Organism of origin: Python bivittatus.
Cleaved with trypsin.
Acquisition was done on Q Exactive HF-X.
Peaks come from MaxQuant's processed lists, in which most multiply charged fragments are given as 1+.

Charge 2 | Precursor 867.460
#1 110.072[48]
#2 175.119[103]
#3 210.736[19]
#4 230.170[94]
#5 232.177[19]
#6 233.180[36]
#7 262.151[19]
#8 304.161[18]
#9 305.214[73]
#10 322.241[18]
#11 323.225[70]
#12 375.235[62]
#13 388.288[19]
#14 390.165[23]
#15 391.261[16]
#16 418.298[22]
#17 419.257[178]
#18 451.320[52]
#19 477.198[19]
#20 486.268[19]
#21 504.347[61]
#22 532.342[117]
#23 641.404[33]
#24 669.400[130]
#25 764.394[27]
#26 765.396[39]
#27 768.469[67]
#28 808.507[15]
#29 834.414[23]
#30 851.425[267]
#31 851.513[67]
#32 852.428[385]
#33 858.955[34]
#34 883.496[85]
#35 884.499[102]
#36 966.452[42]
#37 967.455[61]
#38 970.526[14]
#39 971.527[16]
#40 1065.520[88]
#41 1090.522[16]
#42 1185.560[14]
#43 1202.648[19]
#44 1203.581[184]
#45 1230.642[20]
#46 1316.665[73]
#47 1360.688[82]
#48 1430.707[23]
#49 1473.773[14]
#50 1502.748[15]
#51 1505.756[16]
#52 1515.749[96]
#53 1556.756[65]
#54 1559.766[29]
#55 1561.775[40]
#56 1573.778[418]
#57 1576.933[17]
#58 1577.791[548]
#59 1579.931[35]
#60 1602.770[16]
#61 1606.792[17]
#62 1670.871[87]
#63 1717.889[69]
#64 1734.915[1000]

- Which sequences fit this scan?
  {"(+304.21)-NIHVDSPYEISR": "near certain"}

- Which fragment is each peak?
  y7 (851.425) | b1 (419.257) | b3 (669.400) | b2 (532.342) | y1 (175.119) | y9 (1065.520) | b5 (883.496) | cleaved tag (305.214) | b4 (768.469) | y3 (375.235) | a2 (504.347) | Imm-H (110.072) | y8 (966.452) | prec-NH3++ (858.955) | a3 (641.404) | y6 (764.394) | internal-PYE (390.165) | b8 (1230.642) | internal-SPYE (477.198) | a8 (1202.648) | y4-H2O (486.268) | y2 (262.151) | a1 (391.261) | b6 isotope (971.527) | b6 (970.526) | y10-NH3 (1185.560)